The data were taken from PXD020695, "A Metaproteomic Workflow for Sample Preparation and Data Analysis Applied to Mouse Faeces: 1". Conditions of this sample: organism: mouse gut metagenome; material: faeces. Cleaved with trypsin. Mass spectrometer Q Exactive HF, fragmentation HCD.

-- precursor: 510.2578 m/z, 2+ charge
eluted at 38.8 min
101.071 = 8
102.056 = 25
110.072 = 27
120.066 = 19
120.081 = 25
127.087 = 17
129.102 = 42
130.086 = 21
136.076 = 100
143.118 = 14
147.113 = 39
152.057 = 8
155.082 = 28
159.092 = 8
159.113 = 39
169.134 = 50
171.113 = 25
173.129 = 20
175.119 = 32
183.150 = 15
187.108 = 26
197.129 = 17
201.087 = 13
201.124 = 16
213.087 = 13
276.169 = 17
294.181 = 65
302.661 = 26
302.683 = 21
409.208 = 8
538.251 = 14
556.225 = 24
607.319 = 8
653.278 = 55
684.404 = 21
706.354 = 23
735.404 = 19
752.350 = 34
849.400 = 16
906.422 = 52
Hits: {"IGPVDEDFK": 0.99}
Elemental formula: C46H70N10O16
Theoretical neutral mass: 1018.4971 Da
Precursor mass error: +3.8 ppm
Intensity explained: 45%
Precursor neutral mass: 1018.501 Da
Order not shown by the fragments: none
Marked peaks: 294.18: y2 | 653.28: y5 | 906.42: y8 | 129.10: y1-H2O | 147.11: y1 | 752.35: y6 | 102.06: immonium E | 120.08: immonium F | 171.11: b2 | 556.23: int PVDED | 130.09: y1-NH3 | 276.17: y2-H2O | 849.40: y7 | 143.12: a2 | 538.25: y4 | 409.21: y3